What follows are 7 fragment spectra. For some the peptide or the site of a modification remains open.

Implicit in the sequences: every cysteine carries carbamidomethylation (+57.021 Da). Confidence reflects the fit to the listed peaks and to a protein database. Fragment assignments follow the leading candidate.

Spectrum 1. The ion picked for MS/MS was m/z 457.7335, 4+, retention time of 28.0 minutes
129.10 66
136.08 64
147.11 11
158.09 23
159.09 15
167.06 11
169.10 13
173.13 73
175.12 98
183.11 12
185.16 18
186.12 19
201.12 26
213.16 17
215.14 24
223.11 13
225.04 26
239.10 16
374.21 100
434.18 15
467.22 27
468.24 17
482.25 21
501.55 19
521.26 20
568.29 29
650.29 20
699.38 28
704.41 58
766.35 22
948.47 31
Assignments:
  175.12 y1
  374.21 y4
  521.26 y5
  650.29 y6
  482.25 y9^2+
  467.22 b4
  766.35 b7
  158.09 y1-17
  699.38 y7-64
  948.47 b9-18
  201.12 a2
  169.10 internal PA
  185.16 internal VL-28
  213.16 internal VL
Rank 1: LDTHPAMVTVLEM(+15.99)GAAR (90%)

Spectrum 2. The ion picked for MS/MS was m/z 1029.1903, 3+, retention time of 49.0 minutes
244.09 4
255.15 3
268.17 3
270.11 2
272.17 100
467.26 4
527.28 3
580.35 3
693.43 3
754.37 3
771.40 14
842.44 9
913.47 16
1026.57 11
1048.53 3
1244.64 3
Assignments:
  272.17 y2
  771.40 y7
  842.44 y8
  913.47 y9
  1026.57 y10
  1244.64 y12
  754.37 b8
  255.15 y2-17
  270.11 b3-18
  244.09 internal DQ
  268.17 internal PGL
  467.26 internal PGLAQ
  580.35 internal PGLAQL
Rank 1: ASEPGLAQLLVDQIYENAM(+15.99)IAAGLVDDPR (90%)

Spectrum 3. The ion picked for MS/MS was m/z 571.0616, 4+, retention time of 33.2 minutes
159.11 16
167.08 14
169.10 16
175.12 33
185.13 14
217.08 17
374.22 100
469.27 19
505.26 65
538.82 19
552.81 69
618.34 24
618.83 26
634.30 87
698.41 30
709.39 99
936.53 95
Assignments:
  175.12 y1
  374.22 y4
  505.26 y5
  634.30 y6
  698.41 b6
  936.53 b8
  552.81 b10^2+
  618.34 b11^2+
  709.39 b13-18^2+
  169.10 internal PA
  217.08 internal DT
Rank 1: VTLRLDTHPAMVTVLEMGAAR (90%)

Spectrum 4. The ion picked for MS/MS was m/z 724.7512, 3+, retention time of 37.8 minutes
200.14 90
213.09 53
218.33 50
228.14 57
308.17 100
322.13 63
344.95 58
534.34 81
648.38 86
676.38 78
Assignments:
  676.38 y5
  308.17 b3
  534.34 b5
  648.38 b6
  200.14 internal LN-28
  228.14 internal LN
Rank 1: VAHILNISPPLNLNPVWFK (60%); none of these (40%)

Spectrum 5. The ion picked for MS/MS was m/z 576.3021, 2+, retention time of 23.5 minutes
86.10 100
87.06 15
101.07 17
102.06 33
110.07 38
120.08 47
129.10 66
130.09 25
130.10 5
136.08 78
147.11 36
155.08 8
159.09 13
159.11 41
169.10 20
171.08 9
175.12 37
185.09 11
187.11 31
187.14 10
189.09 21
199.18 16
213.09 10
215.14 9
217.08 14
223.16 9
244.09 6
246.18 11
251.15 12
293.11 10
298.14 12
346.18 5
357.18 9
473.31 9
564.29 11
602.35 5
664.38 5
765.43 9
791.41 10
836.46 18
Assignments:
  147.11 y1
  246.18 y2
  473.31 y4
  602.35 y5
  765.43 y6
  836.46 y7
  187.11 b2
  129.10 y1-18
  130.09 y1-17
  169.10 b2-18
  298.14 b3-18
  159.11 a2
  189.09 internal SE-28
  217.08 internal SE
  244.09 internal EN
  293.11 internal YE
  357.18 internal ENL
  86.10 imm(L/I)
  87.06 imm(N)
  102.06 imm(E)
  136.08 imm(Y)
Rank 1: VSEAYENLVK (99%)

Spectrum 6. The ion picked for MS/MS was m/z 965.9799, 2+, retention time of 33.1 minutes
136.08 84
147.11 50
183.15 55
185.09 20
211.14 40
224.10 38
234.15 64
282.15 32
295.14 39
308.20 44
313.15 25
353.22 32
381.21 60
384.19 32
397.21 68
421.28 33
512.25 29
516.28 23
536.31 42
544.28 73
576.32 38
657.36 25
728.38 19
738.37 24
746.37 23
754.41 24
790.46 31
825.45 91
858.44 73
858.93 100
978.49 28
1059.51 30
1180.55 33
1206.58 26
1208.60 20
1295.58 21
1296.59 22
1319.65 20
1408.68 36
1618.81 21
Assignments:
  147.11 y1
  234.15 y2
  397.21 y3
  657.36 y5
  978.49 y8
  1180.55 y10
  1295.58 y11
  1408.68 y12
  1618.81 y14
  858.44 y15^2+
  313.15 b3
  295.14 b3-18
  308.20 internal PPI
  421.28 internal PPIL
  536.31 internal PPILD
  136.08 imm(Y)
  858.93 y15^2+ 13C
  1296.59 y11 13C
Rank 1: NTPPILDSDGTYFLYSK (98%)

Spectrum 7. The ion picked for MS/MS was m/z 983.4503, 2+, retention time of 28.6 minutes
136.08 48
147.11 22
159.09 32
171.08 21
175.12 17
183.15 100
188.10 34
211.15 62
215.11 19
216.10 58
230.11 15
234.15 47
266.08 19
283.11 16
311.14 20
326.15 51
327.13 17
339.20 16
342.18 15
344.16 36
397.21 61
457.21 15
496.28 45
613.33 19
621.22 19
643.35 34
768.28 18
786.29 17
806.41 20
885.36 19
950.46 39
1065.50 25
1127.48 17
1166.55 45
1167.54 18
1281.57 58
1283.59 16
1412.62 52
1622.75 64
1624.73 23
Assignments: none
Rank 1: no confident match

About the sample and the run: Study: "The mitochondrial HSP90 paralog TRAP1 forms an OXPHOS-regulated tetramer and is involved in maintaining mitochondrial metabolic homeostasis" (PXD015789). Sample from Homo sapiens. The study maps the interactome of the mitochondrial HSP90 paralog TRAP1 in HEK293T cells to see how its ATPase activity affects binding to mitochondrial proteins. Wild-type TRAP1 and ATPase mutants (low-activity E115A/R402A, hyperactive ΔStrap), plus GST-tagged TRAP1 and GST alone, were used as baits on mitochondrial lysates. Triplicate pull-downs were compared with duplicate controls. Recorded for this sample: strain: HEK293T; material: mitochondrial lysate pull-down; treatment: bait: TRAP1 ΔStrap (hyperactive ATPase). The protease used was trypsin. The measurements used Q Exactive as the mass spectrometer and HCD for fragmentation.